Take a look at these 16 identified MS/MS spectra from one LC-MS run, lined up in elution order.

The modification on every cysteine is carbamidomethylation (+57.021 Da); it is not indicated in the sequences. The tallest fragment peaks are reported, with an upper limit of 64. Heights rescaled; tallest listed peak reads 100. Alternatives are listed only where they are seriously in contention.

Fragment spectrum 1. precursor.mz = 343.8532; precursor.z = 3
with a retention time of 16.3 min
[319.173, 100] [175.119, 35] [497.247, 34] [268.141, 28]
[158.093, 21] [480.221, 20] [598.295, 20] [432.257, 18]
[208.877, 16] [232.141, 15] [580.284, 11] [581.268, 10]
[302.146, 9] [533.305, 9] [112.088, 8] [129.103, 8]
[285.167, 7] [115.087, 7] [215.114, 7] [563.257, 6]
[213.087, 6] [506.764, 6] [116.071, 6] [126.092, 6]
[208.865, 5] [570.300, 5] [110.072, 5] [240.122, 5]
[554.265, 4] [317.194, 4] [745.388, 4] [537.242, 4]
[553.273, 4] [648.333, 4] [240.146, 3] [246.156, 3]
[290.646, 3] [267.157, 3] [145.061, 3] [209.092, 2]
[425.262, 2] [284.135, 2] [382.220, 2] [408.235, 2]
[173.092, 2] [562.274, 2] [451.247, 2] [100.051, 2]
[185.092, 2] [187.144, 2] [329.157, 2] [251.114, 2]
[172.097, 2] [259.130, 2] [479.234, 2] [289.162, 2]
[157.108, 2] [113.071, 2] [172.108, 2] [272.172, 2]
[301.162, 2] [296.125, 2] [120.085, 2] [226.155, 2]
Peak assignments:
y1 +R 175.119
y4 +VAS 432.257
y5 +T 533.305
y5^2 267.157
b3 +RGD 329.157
b5 +AP 497.247
b6 +T 598.295
y1-H2O 157.108
y1-NH3 158.093
b5-H2O 479.234
b5-NH3 480.221
b5-H2O^2 240.122
b6-H2O 580.284
b6-NH3 581.268
b6-H2O^2 290.646
a3 301.162
a6 570.300
imm R-NH3 112.088
Possible sequences:
#1 RGDAPTVASR (0.90)
Precursor error: +1.4 ppm | Protein: G_PROTEIN_RECEP_F1_2 domain-containing protein (A0A1I8F6M4) | Precursor neutral mass: 1028.538 Da

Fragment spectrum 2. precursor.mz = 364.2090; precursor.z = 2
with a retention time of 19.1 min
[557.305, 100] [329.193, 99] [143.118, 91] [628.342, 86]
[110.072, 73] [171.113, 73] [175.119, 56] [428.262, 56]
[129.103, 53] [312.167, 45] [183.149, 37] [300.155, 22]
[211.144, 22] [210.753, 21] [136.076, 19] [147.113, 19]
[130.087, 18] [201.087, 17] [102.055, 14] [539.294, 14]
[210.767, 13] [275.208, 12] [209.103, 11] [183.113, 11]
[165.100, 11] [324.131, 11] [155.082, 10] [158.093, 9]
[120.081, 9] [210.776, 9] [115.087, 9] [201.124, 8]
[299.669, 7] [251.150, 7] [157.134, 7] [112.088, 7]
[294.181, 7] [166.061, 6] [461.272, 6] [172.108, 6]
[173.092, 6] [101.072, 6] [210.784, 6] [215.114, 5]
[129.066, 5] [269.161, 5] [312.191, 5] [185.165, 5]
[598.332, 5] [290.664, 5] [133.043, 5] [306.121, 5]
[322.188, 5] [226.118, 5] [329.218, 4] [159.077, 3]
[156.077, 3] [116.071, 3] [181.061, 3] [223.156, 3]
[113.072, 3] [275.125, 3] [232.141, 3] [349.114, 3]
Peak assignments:
y1 +R 175.119
y2 +G 232.141
y3 +P 329.193
y4 +V 428.262
y5 +E 557.305
y6 +A 628.342
b2 +VA 171.113
b3 +E 300.155
y1-NH3 158.093
y2-NH3 215.114
y3-NH3 312.167
y5-H2O 539.294
a2 143.118
int. PG 155.082
int. AE-CO 173.092
int. AE 201.087
imm E 102.055
imm R-NH3 112.088
Possible sequences:
#1 VAEVPGR (0.99)
Precursor error: +1.4 ppm | Precursor neutral mass: 726.403 Da

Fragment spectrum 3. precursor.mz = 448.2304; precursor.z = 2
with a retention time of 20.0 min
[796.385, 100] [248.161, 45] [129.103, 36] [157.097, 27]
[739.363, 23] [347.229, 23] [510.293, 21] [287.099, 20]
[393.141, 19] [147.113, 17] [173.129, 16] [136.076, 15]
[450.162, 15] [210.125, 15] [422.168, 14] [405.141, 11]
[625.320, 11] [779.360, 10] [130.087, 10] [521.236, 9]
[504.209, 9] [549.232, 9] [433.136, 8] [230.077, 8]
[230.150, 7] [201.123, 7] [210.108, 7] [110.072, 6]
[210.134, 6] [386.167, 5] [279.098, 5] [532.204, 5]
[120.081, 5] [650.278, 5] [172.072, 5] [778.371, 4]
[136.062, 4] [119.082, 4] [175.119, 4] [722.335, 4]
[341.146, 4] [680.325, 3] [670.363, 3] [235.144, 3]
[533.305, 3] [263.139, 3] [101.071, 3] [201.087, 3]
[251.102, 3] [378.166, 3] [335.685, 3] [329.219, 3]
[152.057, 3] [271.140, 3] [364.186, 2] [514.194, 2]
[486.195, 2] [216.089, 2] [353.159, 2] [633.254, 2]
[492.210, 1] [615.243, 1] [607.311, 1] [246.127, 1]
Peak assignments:
y1 +K 147.113
y2 +T 248.161
y3 +V 347.229
y4 +Y 510.293
y5 +D 625.320
y6 +N 739.363
y7 +G 796.385
b2 +VG 157.097
b3 +N 271.140
b4 +D 386.167
b5 +Y 549.232
y1-NH3 130.087
y2-H2O 230.150
y3-H2O 329.219
y5-H2O 607.311
y6-NH3 722.335
y7-H2O 778.371
y7-NH3 779.360
b5-NH3 532.204
a2 129.103
a5 521.236
int. GN 172.072
int. VT-CO 173.129
int. VT 201.123
int. ND 230.077
int. YV-CO 235.144
int. DY-CO 251.102
int. YV 263.139
int. DY 279.098
int. GND 287.099
int. YVT 364.186
int. DYV 378.166
int. NDY 393.141
int. GNDY 450.162
int. NDYV 492.210
imm Y 136.076
Possible sequences:
#1 VGNDYVTK (0.99)
Precursor error: +1.7 ppm | Precursor neutral mass: 894.446 Da

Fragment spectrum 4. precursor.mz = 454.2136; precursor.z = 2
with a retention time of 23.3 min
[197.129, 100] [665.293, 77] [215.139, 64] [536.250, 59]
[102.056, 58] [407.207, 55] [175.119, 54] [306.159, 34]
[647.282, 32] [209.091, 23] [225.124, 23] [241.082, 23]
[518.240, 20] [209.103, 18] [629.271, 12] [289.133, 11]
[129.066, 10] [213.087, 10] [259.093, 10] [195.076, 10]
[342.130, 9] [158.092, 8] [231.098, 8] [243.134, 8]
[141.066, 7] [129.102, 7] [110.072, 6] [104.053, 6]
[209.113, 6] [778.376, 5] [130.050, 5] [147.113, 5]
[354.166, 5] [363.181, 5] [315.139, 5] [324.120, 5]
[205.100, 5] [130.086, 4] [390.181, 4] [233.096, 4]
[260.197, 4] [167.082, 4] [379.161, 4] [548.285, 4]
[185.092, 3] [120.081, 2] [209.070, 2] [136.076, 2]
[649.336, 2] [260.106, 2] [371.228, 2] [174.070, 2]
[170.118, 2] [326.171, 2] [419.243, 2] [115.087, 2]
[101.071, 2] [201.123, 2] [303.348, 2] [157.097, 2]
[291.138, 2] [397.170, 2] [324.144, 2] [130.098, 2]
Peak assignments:
y1 +R 175.119
y2 +M 306.159
y3 +T 407.207
y4 +E 536.250
y5 +E 665.293
y6 +L 778.376
b2 +EL 243.134
y1-NH3 158.092
y2-NH3 289.133
y3-NH3 390.181
y4-H2O 518.240
y5-H2O 647.282
y5-H2O^2 324.144
b2-H2O 225.124
b3-H2O 354.166
a1 102.056
a2 215.139
int. TM-CO 205.100
int. ET-H2O 213.087
int. ET 231.098
int. TM 233.096
int. EE-H2O 241.082
int. EE 259.093
imm M 104.053
Possible sequences:
#1 ELEETMR (0.99)
Precursor error: +1.1 ppm | Precursor neutral mass: 906.413 Da

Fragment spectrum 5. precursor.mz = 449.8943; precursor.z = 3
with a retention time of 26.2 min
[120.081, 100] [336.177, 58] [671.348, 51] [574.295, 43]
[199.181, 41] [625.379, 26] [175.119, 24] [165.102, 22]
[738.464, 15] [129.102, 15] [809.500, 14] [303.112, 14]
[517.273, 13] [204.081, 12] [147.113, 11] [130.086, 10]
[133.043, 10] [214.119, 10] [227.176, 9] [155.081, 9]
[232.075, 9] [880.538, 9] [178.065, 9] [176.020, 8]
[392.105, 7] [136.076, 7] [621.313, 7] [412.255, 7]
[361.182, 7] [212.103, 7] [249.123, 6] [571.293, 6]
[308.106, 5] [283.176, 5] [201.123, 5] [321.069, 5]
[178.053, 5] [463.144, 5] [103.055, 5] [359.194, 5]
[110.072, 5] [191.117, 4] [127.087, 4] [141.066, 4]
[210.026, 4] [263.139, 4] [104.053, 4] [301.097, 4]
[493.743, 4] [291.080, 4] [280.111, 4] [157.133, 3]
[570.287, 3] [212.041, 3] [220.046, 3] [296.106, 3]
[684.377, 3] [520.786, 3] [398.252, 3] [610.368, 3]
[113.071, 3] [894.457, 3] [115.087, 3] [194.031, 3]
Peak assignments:
y1 +K 147.113
y4 +PPA 412.255
y6 +GR 625.379
y7 +I 738.464
y8 +A 809.500
y9 +A 880.538
y10^2 +C 520.786
b2 +FC 308.106
y1-H2O 129.102
y1-NH3 130.086
y2-NH3 201.123
a2 280.111
int. CAA 303.112
int. CCA 392.105
int. AIGR 398.252
int. CCAA 463.144
imm F 120.081
imm C(cam) 133.043
Possible sequences:
#1 FCCAAIGRPPAK (0.99)
Precursor error: +1.7 ppm | Precursor neutral mass: 1346.661 Da

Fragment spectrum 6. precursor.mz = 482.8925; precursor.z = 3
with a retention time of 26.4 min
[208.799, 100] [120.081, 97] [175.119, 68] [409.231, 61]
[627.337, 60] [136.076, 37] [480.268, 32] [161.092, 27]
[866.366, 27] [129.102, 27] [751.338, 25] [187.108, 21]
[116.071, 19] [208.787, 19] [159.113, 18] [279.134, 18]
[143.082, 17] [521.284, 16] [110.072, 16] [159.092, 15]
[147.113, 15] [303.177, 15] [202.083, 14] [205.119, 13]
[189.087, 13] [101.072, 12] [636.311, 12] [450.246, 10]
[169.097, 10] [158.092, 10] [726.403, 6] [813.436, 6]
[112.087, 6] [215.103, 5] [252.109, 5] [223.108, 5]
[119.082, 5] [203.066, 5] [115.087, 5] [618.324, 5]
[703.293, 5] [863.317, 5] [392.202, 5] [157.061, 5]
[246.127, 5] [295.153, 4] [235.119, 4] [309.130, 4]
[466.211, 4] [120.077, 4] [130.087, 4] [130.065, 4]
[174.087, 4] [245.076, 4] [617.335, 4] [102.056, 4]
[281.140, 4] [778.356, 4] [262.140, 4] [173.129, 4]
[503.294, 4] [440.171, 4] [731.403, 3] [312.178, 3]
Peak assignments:
y1 +R 175.119
y2 +H 312.178
y3 +P 409.231
y3^2 205.119
y4 +A 480.268
y5 +F 627.337
y6 +V 726.403
y7 +S 813.436
b2 +TS 189.087
y1-NH3 158.092
y2-NH3 295.153
y3-NH3 392.202
a2 161.092
int. SV-CO 159.113
int. AP 169.097
int. SN-CO 174.087
int. SV 187.108
int. SN 202.083
int. SD 203.066
int. PH 235.119
int. DE 245.076
imm E 102.056
imm H 110.072
imm R-NH3 112.087
imm F 120.081
Possible sequences:
#1 TSNSDESVFAPHR (0.99)
Precursor error: +1.5 ppm | Precursor neutral mass: 1445.656 Da

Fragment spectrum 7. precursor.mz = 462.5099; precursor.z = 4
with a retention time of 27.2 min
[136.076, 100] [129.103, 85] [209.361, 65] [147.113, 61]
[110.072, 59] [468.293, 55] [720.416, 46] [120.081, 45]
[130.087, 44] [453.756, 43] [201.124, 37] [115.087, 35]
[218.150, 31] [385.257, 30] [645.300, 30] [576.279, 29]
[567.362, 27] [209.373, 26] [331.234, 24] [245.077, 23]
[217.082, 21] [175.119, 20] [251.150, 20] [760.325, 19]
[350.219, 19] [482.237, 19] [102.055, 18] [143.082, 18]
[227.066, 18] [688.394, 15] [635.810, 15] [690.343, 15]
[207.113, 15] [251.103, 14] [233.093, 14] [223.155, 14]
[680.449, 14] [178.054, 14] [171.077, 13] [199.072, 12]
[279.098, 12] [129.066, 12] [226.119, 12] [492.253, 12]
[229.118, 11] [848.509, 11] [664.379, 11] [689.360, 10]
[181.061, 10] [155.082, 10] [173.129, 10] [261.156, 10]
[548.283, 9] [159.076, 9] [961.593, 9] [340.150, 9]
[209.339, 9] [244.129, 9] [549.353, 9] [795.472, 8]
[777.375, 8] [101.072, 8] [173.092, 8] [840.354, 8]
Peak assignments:
y1 +R 175.119
y3 +PI 385.257
y6 +PTH 720.416
y7 +K 848.509
y8 +L 961.593
y12^2 688.394
b2 +AA 143.082
b3 +T 244.129
b3-H2O 226.119
a2 115.087
imm Q 101.072
imm H 110.072
Possible sequences:
#1 AATDIANTQLKPTHPIR (0.99)
Precursor error: +2.4 ppm | Precursor neutral mass: 1846.010 Da
Likely also present: EDLVHIAK (2+), giving y1 147.113, y2 218.150, b2 245.077, y3 331.234, y4 468.293, y5 567.362, y6 680.449, y7 795.472

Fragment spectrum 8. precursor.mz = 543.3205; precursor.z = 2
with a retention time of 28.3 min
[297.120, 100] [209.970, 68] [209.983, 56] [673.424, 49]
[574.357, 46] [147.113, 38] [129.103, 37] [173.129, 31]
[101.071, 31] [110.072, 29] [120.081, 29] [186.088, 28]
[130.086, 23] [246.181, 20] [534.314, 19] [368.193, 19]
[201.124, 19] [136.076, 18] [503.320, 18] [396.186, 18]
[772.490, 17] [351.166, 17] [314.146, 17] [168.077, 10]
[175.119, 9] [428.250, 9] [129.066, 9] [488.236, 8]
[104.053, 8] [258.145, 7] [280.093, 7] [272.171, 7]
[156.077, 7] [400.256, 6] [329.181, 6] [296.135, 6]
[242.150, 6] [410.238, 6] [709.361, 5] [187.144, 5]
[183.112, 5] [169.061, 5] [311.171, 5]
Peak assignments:
y1 +K 147.113
y2 +V 246.181
y5 +GSL 503.320
y6 +A 574.357
y7 +V 673.424
y8 +V 772.490
b2 +QG 186.088
b3 +Q 314.146
y1-H2O 129.103
y1-NH3 130.086
b2-H2O 168.077
b2-NH3 169.061
b3-H2O 296.135
b3-NH3 297.120
b4-NH3 396.186
b8-H2O 709.361
a1 101.071
p-H2O^2 534.314
int. AG 129.066
int. SL-CO 173.129
int. SL-H2O 183.112
int. SL 201.124
int. GSL 258.145
int. AGSL 329.181
Possible sequences:
#1 QGQVVAGSLVK (0.99)
Precursor error: +2.2 ppm | Precursor neutral mass: 1084.626 Da

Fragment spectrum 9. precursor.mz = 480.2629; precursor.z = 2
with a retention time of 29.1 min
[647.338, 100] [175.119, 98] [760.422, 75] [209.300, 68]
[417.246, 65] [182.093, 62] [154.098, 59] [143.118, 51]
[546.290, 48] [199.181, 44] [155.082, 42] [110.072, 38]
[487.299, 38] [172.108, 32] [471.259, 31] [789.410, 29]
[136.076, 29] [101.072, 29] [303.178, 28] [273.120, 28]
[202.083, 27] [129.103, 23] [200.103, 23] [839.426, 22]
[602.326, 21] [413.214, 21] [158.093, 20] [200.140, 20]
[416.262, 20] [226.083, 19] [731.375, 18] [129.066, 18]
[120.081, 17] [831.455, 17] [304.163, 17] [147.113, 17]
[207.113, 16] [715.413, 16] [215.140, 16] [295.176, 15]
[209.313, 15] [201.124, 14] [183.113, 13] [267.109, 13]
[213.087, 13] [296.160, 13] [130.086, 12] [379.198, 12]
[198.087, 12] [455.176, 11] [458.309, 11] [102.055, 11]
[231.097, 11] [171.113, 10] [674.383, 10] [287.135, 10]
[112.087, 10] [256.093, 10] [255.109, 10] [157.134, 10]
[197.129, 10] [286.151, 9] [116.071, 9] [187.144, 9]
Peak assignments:
y1 +R 175.119
y2 +E 304.163
y3 +L 417.246
y4 +E 546.290
y5 +T 647.338
y6 +L 760.422
y7 +A 831.455
b2 +QA 200.103
y1-NH3 158.093
y2-H2O 286.151
y2-NH3 287.135
b2-H2O 182.093
b3-H2O 295.176
b3-NH3 296.160
a1 101.072
a2 172.108
p-H2O^2 471.259
int. LT-CO 187.144
int. LT-H2O 197.129
int. TE-H2O 213.087
int. LT 215.140
int. TE 231.097
imm E 102.055
imm R-NH3 112.087
Possible sequences:
#1 QALTELER (0.99)
Precursor error: +3.0 ppm | Precursor neutral mass: 958.511 Da

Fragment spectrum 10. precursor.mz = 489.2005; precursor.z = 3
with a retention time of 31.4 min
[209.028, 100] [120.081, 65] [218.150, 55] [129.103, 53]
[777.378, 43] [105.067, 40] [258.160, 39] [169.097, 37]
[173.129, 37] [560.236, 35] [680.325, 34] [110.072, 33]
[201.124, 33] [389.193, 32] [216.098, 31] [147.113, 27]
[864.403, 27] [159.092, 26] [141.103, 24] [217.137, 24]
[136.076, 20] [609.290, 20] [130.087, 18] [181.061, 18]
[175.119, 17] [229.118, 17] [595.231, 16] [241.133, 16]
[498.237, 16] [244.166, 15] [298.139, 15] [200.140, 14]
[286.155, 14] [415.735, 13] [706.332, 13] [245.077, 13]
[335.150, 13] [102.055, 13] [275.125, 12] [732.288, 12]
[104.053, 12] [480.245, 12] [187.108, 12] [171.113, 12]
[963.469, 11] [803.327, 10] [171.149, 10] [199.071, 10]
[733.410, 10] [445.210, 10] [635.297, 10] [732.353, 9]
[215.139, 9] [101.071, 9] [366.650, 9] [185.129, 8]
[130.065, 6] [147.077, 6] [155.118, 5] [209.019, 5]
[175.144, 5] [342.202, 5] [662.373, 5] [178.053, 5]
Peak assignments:
y1 +R 175.119
y2 +C 335.150
y4 +ME 595.231
y5 +H 732.288
y5^2 366.650
y6 +A 803.327
a2 187.108
imm E 102.055
imm M 104.053
imm H 110.072
imm F 120.081
Possible sequences:
#1 VDEGDFAHMECR (0.90)
Precursor error: +2.4 ppm | Precursor neutral mass: 1464.580 Da

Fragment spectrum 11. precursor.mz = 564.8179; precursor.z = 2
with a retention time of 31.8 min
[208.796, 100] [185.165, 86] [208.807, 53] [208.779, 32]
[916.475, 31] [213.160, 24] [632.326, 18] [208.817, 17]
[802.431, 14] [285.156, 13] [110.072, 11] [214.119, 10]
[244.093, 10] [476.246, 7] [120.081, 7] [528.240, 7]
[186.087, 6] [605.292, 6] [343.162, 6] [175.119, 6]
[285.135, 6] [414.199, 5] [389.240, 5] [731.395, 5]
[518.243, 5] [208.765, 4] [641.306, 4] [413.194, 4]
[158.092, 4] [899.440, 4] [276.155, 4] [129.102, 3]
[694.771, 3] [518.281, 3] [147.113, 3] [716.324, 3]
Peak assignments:
y1 +K 147.113
y2 +E 276.155
y3 +I 389.240
y4 +E 518.281
y5 +N 632.326
y6 +V 731.395
y7 +A 802.431
y8 +N 916.475
b2 +LV 213.160
y1-H2O 129.102
y8-NH3 899.440
a2 185.165
int. VNA 285.156
int. VNE 343.162
int. AVNE 414.199
Possible sequences:
#1 LVNAVNEIEK (0.99)
Precursor error: +2.3 ppm | Precursor neutral mass: 1127.621 Da

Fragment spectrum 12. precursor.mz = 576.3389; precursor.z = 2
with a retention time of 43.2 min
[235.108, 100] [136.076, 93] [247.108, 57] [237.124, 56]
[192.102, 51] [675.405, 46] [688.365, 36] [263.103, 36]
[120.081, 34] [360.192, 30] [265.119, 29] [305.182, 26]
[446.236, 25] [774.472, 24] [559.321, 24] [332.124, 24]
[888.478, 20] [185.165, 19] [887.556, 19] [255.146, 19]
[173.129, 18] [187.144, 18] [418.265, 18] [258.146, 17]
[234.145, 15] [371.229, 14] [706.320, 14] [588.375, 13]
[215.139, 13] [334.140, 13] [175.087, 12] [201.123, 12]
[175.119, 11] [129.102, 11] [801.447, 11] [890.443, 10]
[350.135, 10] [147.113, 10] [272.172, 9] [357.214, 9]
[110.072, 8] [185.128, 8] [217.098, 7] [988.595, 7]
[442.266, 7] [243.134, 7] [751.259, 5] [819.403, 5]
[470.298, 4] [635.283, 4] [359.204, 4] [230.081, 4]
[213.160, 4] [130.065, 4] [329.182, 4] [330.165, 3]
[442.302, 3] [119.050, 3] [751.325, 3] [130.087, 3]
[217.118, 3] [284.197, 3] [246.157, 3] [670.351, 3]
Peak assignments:
y1 +K 147.113
y2 +S 234.145
y3 +A 305.182
y4 +I 418.265
y6 +GI 588.375
y7 +S 675.405
y8 +V 774.472
y9 +L 887.556
y10 +T 988.595
b2 +YT 265.119
y1-H2O 129.102
y1-NH3 130.087
y2-NH3 217.118
b2-H2O 247.108
b3-H2O 360.192
a2 237.124
int. SGI 258.146
int. GII 284.197
int. LVSG 357.214
int. SGII 371.229
imm Y 136.076
Possible sequences:
#1 YTLVSGIIASK (0.99)
Precursor error: +3.0 ppm | Precursor neutral mass: 1150.663 Da
Likely also present: DFSLEISSPR (2+), giving y1 175.119, b2 263.103, y2 272.172, b3 350.135, y3 359.204, y4 446.236, y5 559.321, y6 688.365, y7 801.447, y8 888.478

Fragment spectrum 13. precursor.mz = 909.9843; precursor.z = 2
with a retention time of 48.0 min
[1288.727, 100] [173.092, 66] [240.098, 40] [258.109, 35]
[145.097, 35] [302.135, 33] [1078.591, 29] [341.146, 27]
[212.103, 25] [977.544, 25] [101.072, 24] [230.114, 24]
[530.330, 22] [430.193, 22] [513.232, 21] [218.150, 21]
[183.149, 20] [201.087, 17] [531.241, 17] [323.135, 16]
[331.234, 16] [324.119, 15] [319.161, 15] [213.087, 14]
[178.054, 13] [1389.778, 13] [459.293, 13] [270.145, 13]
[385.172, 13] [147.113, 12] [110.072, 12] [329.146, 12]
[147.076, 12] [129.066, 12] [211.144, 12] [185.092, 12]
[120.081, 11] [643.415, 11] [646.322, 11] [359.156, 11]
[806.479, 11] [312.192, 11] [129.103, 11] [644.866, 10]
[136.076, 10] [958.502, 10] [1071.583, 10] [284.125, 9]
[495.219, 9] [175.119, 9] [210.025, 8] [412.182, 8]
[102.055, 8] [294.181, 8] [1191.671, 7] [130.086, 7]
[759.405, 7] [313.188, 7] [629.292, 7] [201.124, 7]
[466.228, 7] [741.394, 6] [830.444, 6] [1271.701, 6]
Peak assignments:
y1 +K 147.113
y2 +A 218.150
y3 +L 331.234
y4 +Q 459.293
y5 +A 530.330
y6 +L 643.415
y7 +Y 806.479
y9 +GN 977.544
y10 +T 1078.591
y11 +L 1191.671
y12 +P 1288.727
y12^2 644.866
y13 +T 1389.778
b2 +TA 173.092
b3 +E 302.135
b4 +Q 430.193
b5 +T 531.241
y1-H2O 129.103
y1-NH3 130.086
y2-NH3 201.124
y12-NH3 1271.701
b3-H2O 284.125
b4-H2O 412.182
b5-H2O 513.232
a2 145.097
int. PL-CO 183.149
int. AE 201.087
int. PL 211.144
int. QT-H2O 212.103
int. QT 230.114
int. EQ-H2O 240.098
int. EQ 258.109
int. TPL-H2O 294.181
int. TPL 312.192
int. LAQ 313.188
int. AEQ 329.146
int. EQT-H2O 341.146
int. EQT 359.156
int. PLTGNY 646.322
imm Q 101.072
imm E 102.055
imm Y 136.076
Possible sequences:
#1 TAEQTPLTGNYLAQLAK (0.99)
Precursor error: +0.9 ppm | Precursor neutral mass: 1817.954 Da

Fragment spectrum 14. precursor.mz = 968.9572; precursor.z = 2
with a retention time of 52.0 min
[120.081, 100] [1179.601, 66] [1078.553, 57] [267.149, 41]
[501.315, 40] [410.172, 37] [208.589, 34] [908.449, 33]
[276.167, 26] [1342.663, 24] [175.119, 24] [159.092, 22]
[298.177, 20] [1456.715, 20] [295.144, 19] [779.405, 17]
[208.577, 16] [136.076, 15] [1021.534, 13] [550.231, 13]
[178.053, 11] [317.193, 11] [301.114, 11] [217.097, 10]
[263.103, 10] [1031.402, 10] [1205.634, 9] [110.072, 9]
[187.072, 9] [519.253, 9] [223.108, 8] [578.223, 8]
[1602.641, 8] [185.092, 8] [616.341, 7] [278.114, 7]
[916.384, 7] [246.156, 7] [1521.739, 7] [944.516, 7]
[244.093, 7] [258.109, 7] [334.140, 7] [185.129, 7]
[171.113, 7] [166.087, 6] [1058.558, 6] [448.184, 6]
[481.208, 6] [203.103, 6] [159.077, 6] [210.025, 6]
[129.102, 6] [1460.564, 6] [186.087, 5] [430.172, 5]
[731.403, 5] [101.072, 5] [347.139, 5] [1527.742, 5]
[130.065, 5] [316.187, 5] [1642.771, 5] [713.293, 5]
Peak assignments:
y1 +R 175.119
y2 +A 246.156
y3 +A 317.193
y5 +AL 501.315
y6 +D 616.341
y7 +Y 779.405
y8 +E 908.449
y9 +I 1021.534
y10 +G 1078.553
y11 +T 1179.601
y12 +Y 1342.663
y13 +N 1456.715
y14 +A 1527.742
y15 +D 1642.771
b2 +FF 295.144
b3 +D 410.172
b4 +A 481.208
b8 916.384
b5-NH3 578.223
a2 267.149
int. TG 159.077
int. GI 171.113
int. AL 185.129
int. AN 186.087
int. DA 187.072
int. FD 263.103
int. NY 278.114
int. DAN 301.114
int. FDA 334.140
int. FDAN 448.184
imm F 120.081
imm Y 136.076
Possible sequences:
#1 FFDANYTGIEYDALAAR (0.99)
Precursor error: -0.2 ppm | Precursor neutral mass: 1935.900 Da

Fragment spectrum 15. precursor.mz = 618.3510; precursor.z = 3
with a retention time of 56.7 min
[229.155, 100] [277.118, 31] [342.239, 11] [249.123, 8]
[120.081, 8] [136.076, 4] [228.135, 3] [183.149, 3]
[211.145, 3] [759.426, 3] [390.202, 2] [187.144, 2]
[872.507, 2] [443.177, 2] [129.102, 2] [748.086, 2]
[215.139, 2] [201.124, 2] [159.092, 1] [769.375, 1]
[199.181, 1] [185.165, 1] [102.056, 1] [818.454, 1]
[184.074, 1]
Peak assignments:
y7 759.426
y8 +I 872.507
b2 +LN 228.135
b7 769.375
y1-H2O 129.102
y2-NH3 229.155
int. PSEE 443.177
imm E 102.056
Possible sequences:
#1 LNVPSEELVIGDIVEVK (0.90)
Precursor error: +6.4 ppm | Precursor neutral mass: 1852.031 Da

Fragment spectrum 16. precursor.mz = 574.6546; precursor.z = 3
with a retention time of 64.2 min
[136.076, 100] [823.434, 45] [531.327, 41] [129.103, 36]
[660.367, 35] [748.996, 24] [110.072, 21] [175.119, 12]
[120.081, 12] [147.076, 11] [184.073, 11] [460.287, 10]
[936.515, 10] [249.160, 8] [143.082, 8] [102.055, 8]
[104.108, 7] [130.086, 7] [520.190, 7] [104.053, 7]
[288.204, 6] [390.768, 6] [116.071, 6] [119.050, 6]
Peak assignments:
y1 +R 175.119
y2 +L 288.204
y4 +AT 460.287
y5 +A 531.327
y6 +E 660.367
y7 +Y 823.434
y8 +L 936.515
int. AA 143.082
imm E 102.055
imm Y 136.076
Possible sequences:
#1 STAQLATILYEAATLR (0.90)
Precursor error: +3.5 ppm | Precursor neutral mass: 1720.942 Da

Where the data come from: Organism: Macrostomum lignano. Conditions of this sample: strain: DV1; material: tail tissue; extract: deglycosylated. Protein digestion was performed with trypsin. Instrument and fragmentation method: Q Exactive, HCD.